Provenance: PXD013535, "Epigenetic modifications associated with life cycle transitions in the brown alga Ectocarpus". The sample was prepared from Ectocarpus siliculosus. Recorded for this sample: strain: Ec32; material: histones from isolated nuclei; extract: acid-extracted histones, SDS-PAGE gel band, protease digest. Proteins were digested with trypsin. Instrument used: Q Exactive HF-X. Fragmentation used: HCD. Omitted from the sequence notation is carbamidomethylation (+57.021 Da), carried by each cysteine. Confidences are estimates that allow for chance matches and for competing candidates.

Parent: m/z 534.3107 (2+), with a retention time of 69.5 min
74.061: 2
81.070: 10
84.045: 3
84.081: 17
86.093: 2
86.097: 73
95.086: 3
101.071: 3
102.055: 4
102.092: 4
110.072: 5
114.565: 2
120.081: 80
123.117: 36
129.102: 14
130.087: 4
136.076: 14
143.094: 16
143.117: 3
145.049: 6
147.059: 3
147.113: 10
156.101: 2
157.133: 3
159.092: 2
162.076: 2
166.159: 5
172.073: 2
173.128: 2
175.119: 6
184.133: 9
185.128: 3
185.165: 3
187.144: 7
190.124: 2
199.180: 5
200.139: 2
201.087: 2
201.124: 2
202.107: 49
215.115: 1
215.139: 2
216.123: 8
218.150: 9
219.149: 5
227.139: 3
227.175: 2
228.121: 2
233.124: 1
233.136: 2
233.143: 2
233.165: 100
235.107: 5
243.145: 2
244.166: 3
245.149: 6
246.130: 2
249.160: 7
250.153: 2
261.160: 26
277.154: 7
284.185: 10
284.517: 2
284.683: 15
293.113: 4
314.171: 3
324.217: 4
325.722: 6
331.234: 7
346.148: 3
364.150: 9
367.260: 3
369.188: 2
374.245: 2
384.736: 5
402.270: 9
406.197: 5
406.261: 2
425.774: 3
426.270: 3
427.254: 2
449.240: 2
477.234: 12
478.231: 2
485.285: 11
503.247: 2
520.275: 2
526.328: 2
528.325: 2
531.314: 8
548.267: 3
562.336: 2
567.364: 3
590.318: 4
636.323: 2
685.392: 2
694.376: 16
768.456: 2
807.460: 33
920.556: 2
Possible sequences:
* FILYEALAK (prob. 0.99)
Modified residues: none | Chemical formula: C53H82N10O13 | Calculated mass: 1066.6063 Da | Precursor mass error: +0.5 ppm | Matched intensity: 60% | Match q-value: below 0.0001 | Protein: Glucokinase (Esi_0000_0270, D8LB65) | Organism: Ectocarpus siliculosus | Measured neutral mass: 1066.607 Da
Annotation: 84.05 (immonium E-H2O), 84.08 (immonium K-NH3), 86.10 (immonium L/I), 102.06 (immonium E), 120.08 (immonium F), 129.10 (y1-H2O), 130.09 (y1-NH3), 136.08 (immonium Y), 147.11 (y1), 157.13 (internal AL-CO), 185.13 (internal AL), 199.18 (internal IL-CO), 200.14 (y2-H2O), 201.09 (internal EA), 201.12 (y2-NH3), 218.15 (y2), 227.18 (internal IL), 233.17 (a2), 249.16 (internal LY-CO), 261.16 (b2), 277.15 (internal LY), 293.11 (internal YE), 314.17 (internal EAL), 331.23 (y3), 364.15 (internal YEA), 374.25 (b3), 402.27 (y4), 406.20 (internal LYE), 477.23 (internal LYEA), 531.31 (y5), 694.38 (y6), 807.46 (y7)